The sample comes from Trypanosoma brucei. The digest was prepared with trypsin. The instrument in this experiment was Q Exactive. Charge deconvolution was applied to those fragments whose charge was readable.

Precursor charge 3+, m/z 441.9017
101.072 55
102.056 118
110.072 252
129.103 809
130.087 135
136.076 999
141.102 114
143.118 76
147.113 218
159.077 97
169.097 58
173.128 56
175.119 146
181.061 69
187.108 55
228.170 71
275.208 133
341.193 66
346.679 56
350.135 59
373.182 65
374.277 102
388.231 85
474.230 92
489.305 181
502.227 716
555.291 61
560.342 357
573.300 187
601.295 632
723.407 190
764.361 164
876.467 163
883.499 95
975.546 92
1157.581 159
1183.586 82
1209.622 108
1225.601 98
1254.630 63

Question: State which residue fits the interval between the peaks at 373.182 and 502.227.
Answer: Subtraction gives 129.045, which matches the residue mass of glutamate (E) (129.043).

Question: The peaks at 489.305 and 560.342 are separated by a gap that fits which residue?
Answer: The separation is 71.037, consistent with alanine (A) at residue mass 71.037.

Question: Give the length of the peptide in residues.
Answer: The peptide is 11 residues long.

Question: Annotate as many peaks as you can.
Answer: y1 147.11 | y2 275.21 | y3 374.28 | y4 489.31 | y5 560.34 | y6 723.41 | b3 373.18 | b4 502.23 | b5 601.30 | b6 764.36 | y1-H2O 129.10 | y1-NH3 130.09 | a4 474.23 | a5 573.30 | int VK 228.17 | int YAD 350.14 | Imm-E 102.06 | Imm-Y 136.08

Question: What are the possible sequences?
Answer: SREEVYADVKK
Match probability: 0.99

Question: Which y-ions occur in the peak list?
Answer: y1, y2, y3, y4, y5 and y6.

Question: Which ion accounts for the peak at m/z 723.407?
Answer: m/z 723.407 corresponds to y6, i.e. the last 6 residues (YADVKK), charge 1+.

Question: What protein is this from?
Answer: adenylate kinase (Tb09.211.0350, Q38EC4), residues 178 to 188.

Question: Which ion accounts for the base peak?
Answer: The signal at m/z 136.076 corresponds to Imm-Y, namely the immonium ion of tyrosine.